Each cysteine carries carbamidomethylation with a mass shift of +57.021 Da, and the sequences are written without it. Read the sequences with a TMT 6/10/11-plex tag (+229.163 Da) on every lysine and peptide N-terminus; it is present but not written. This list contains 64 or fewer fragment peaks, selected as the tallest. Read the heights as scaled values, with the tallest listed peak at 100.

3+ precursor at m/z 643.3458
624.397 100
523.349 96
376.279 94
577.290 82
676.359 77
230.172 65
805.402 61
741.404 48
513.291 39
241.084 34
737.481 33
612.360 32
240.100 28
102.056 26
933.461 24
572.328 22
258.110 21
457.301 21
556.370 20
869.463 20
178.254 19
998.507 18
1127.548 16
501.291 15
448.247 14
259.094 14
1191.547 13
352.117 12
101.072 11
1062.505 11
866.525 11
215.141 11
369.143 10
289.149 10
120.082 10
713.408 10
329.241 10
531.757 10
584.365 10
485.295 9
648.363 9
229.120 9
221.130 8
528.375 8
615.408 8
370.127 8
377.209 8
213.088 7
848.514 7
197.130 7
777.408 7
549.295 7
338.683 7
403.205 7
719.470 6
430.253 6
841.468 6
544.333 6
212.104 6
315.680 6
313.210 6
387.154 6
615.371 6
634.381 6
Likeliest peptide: M[Oxidation]AEVEQEELTFK [0.99]
Molecular formula: C79[13C]8H140N16[15N]2O28S
Monoisotopic mass: 1927.0014 Da
Backbone bonds with an ion: 11 of 11
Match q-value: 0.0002
Residues whose order the peaks leave open: none
Peak labels:
y3: 624.397
y2: 523.349
y1: 376.279
b3: 577.290
b4: 676.359
tag ion: 230.172
b5: 805.402
b5-CH4SO: 741.404
b3-CH4SO: 513.291
EE-H2O internal: 241.084
y4: 737.481
b4-CH4SO: 612.360
EQ-H2O internal: 240.100
imm E: 102.056
b6: 933.461
EQ internal: 258.110
b6-CH4SO: 869.463
b7-CH4SO: 998.507
b8-CH4SO: 1127.548
b2: 448.247
EE internal: 259.094
b8: 1191.547
imm Q: 101.072
b7: 1062.505
y5: 866.525
LT internal: 215.141
EQE-H2O internal: 369.143
imm F: 120.082
a4: 648.363
EV internal: 229.120
b1: 377.209
y5-H2O: 848.514
LT-H2O internal: 197.130
a5: 777.408
a3: 549.295
y4-H2O: 719.470
EQE internal: 387.154

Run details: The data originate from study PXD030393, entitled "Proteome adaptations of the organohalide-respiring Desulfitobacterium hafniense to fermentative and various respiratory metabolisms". Species of origin: Desulfitobacterium hafniense DCB-2. Experimental condition: strain: DCB-2; material: cells; extract: OFF-Gel peptide fraction; fraction: 01. Peptides were generated by digestion with trypsin. MS/MS on Orbitrap Fusion Lumos, fragmentation by HCD.